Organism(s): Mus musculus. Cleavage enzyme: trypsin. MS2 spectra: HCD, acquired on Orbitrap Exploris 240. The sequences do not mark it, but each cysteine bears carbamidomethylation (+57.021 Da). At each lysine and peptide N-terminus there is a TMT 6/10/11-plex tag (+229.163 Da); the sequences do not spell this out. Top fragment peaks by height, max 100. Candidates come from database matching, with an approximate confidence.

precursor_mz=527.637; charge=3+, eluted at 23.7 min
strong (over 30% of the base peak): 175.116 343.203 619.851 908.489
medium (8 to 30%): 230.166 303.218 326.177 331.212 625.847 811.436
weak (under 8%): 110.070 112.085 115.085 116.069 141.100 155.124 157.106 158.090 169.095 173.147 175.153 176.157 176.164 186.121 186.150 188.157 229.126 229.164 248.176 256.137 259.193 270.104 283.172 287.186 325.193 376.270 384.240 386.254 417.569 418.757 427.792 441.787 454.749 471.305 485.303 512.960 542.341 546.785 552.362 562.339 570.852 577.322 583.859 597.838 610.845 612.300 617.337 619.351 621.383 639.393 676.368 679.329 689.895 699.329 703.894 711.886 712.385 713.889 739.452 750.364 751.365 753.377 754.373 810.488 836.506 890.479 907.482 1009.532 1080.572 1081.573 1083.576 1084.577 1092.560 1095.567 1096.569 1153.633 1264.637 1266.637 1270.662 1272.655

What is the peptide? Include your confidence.
TPPKSPGDPAR
Match confidence: 0.99

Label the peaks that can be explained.
343.203 → y3
619.851 → b8++
175.116 → y1
230.166 → intact tag
625.847 → y10++
331.212 → b1
303.218 → a1
811.436 → int. PKSPGD
326.177 → y3-NH3
485.303 → b5++
577.322 → y9++
325.193 → y3-H2O
612.300 → y6
441.787 → b4++
169.095 → int. PA
141.100 → int. PA-CO
158.090 → y1-NH3
552.362 → int. PPK
229.126 → y2-NH3
610.845 → b8-H2O++
699.329 → y7
542.341 → int. PKS
562.339 → b7++
639.393 → int. PPKS
112.085 → imm(R-NH3)
270.104 → int. PGD
1153.633 → y9
703.894 → b10++
617.337 → y10-NH3++
157.106 → y1-H2O
417.569 → y10+++